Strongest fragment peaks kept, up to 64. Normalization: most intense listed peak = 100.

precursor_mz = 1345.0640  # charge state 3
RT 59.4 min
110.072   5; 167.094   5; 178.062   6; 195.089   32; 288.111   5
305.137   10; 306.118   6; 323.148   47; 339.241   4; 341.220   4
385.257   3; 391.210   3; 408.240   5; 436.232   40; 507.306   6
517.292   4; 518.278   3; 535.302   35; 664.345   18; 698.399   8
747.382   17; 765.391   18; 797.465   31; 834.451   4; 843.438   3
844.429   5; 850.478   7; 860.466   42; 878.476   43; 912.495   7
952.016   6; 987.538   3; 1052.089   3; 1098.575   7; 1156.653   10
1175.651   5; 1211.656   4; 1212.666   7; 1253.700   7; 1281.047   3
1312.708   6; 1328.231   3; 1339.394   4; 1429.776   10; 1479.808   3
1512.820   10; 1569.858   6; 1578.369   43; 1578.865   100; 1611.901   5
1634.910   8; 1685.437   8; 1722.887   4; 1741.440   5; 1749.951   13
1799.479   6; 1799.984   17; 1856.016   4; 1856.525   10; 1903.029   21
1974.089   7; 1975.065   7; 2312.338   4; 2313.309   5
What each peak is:
y3 +PLR: 385.257
y7: 698.399
y8 +V: 797.465
y9 +D: 912.495
y10 +W: 1098.575
y11 +L: 1211.656
y12 +T: 1312.708
y14 +SL: 1512.820
y15 +V: 1611.901
y18 +PGH: 1903.029
y18++: 952.016
y19++ +A: 987.538
y22++ +PLK: 1156.653
y27++: 1429.776
y30++ +PTV: 1578.369
y31++ +L: 1634.910
y32++ +T: 1685.437
y33++ +E: 1749.951
y34++ +V: 1799.479
y35++ +L: 1856.016
b2 +GH: 195.089
b3 +Q: 323.148
b4 +L: 436.232
b5 +V: 535.302
b6 +E: 664.345
b7 +T: 765.391
b8 +L: 878.476
b11 +PTV: 1175.651
y23-NH3++: 1212.666
y30-NH3++: 1569.858
y33-NH3++: 1741.440
b3-H2O: 305.137
b3-NH3: 306.118
b5-H2O: 517.292
b5-NH3: 518.278
b8-H2O: 860.466
a2: 167.094
a4: 408.240
a5: 507.306
a8: 850.478
prec-NH3+++: 1339.394
int PLK: 339.241
int QLV: 341.220
int PGHV: 391.210
immonium H: 110.072
y30++ isotope: 1578.865
y34++ isotope: 1799.984
y35++ isotope: 1856.525
Best hit: GHQLVETLPTVGFNVEPLKAPGHVSLTLWDVGGQAPLR
Conf.: high
Modified residues: none
Chemical formula: C184H290N50O52
Monoisotopic mass: 4032.1585 Da
Precursor error: +2.9 ppm
Explained intensity: 89%
Backbone bonds with an ion: 20 of 37
Protein: ADP-ribosylation factor-like protein 11 (ARL11, Q969Q4)
Organism: Homo sapiens

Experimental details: The sample material stems from Homo sapiens. Protease: trypsin. Which fragmentation method? HCD.